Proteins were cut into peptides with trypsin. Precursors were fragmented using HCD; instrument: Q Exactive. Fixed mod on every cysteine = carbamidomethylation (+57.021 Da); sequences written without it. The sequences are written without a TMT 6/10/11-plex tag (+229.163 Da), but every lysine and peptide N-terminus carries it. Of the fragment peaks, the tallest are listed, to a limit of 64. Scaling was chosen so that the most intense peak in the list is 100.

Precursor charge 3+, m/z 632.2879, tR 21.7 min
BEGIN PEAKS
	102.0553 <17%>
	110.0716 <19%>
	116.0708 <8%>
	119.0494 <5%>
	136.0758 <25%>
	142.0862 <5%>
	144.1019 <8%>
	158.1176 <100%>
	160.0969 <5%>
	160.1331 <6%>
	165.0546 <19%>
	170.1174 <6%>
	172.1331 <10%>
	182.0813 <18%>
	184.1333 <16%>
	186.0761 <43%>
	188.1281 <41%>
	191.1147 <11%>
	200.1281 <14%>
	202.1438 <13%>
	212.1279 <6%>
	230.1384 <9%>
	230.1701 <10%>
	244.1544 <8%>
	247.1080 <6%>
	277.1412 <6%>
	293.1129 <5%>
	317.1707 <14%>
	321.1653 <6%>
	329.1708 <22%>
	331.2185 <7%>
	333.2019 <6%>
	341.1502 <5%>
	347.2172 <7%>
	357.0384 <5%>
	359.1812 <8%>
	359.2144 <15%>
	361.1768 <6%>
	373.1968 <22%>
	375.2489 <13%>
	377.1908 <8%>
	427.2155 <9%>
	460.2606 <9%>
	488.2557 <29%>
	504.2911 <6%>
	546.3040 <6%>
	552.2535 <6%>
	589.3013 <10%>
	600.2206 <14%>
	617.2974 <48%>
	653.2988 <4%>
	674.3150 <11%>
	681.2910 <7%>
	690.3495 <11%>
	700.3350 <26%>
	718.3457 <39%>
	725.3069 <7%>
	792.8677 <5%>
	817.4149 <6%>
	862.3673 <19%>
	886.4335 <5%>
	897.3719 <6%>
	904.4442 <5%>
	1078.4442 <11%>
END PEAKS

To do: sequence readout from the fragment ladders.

Precursor m/z = 632.2879, charge = 3+, neutral mass = 1893.842 Da.

y series (read from the C-terminus; start 19.018, water plus a proton):
y1 182.0813: +163.0635 = Y
y 725.3069: +543.2256 = a stretch that the mass alone does not identify
y 862.3673: +137.0604 = H
y 1078.4442: +216.0769 = tentatively D + T, or E + S, order unknown
MH+ minus the last y ion: 816.40 = a stretch that the mass alone does not identify

b series from the N-terminal end, starting value H+ (1.007):
b1 359.2144: +358.2071 = E with the terminal +229.16
b2 488.2557: +129.0413 = E
b3 617.2974: +129.0417 = E
b4 718.3457: +101.0483 = T
b5 817.4149: +99.0692 = V
b6 904.4442: +87.0293 = S

Joining the ladders at b 904.4442 and y 862.3673: 129.04 = E

Sequence with mass gaps: EEETVSEH<gap 543.2256>Y.

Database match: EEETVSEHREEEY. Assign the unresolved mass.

543.2256: REEE, 543.229 by calculation
Peptide mass: 1893.843 Da (calculated).

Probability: 99%
Assigned peaks: 182.0813 is y_1 +Y, 725.3069 is y_5, 862.3673 is y_6 +H, 1078.4442 is y_8 +SE, 359.2144 is b_1 +E, 488.2557 is b_2 +E, 617.2974 is b_3 +E, 718.3457 is b_4 +T, 817.4149 is b_5 +V, 904.4442 is b_6 +S, 792.8677 is b_11++, 293.1129 is y_2-H2O, 700.3350 is b_4-H2O, 886.4335 is b_6-H2O, 331.2185 is a_1, 460.2606 is a_2, 589.3013 is a_3, 690.3495 is a_4, 552.2535 is EHRE internal, 102.0553 is E immonium, 110.0716 is H immonium, 136.0758 is Y immonium, 230.1701 is whole tag